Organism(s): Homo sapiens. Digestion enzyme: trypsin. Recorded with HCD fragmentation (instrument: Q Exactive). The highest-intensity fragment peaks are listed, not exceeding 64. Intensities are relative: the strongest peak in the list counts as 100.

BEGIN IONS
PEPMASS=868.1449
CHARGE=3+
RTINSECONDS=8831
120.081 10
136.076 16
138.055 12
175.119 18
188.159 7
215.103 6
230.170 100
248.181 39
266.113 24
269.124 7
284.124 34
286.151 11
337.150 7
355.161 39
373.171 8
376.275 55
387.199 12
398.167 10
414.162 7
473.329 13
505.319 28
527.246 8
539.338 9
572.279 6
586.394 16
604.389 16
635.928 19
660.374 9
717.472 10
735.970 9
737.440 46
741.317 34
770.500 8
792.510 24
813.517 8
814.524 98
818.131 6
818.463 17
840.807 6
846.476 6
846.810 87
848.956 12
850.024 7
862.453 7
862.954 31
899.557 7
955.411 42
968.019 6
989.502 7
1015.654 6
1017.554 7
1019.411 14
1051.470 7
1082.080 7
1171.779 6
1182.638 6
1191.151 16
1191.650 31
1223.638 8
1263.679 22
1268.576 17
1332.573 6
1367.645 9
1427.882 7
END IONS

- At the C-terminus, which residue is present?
  Lysine, K.

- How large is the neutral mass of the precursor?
  Computed: 2601.413 Da. Method: (m/z − 1.00728) × 3.

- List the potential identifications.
  (ac)-SREM(ox)QDVDLAEVK(tmt)PLVEK(tmt), probability 0.99

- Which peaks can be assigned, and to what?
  {"y(1)": 376.28, "y(2)": 505.32, "y(3)": 604.39, "y(4)": 717.47, "y(5)": 814.52, "y(6)": 1171.78, "y(6)^2": 586.39, "y(7)^2": 635.93, "y(9)^2": 735.97, "y(10)^2": 792.51, "y(11)^2": 850.02, "y(12)^2": 899.56, "b(2)": 286.15, "b(8)": 1019.41, "b(11)": 1332.57, "b(2)-NH3": 269.12, "b(3)-NH3": 398.17, "b(6)-CH4SO": 741.32, "b(8)-CH4SO": 955.41, "b(11)-CH4SO": 1268.58, "b(12)-CH4SO": 1367.65, "a(3)": 387.20, "precursor-CH4SO^3": 846.81, "cleaved tag": 230.17}

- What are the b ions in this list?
  b2, b8 and b11.